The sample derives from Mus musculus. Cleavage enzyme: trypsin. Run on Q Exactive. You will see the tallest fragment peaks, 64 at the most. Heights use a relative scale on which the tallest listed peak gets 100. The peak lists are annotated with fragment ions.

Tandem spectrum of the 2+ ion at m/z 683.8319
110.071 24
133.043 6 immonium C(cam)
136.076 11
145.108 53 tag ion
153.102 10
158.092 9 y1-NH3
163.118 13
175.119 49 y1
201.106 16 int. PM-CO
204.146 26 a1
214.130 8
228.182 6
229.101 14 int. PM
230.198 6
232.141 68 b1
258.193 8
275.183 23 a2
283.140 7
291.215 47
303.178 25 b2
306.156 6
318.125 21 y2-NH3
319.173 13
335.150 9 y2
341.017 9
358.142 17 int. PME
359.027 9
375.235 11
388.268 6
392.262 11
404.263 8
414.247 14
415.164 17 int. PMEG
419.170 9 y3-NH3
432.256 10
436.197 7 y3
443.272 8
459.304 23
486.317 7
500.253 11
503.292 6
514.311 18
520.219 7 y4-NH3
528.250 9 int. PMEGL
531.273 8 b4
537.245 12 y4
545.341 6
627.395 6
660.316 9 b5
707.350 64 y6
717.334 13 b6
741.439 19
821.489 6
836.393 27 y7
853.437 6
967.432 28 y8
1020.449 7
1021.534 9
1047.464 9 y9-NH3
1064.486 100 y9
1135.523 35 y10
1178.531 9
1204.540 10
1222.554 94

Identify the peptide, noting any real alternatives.
(itraq4)-SAPMEGLTTC(cam)R (confidence 99%)

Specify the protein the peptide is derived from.
Stabilizer of axonemal microtubules 1 (Saxo1, B1AXP3), residues 64 to 74.

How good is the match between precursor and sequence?
Taking 683.8324 as the calculated m/z, the error equals -0.7 ppm.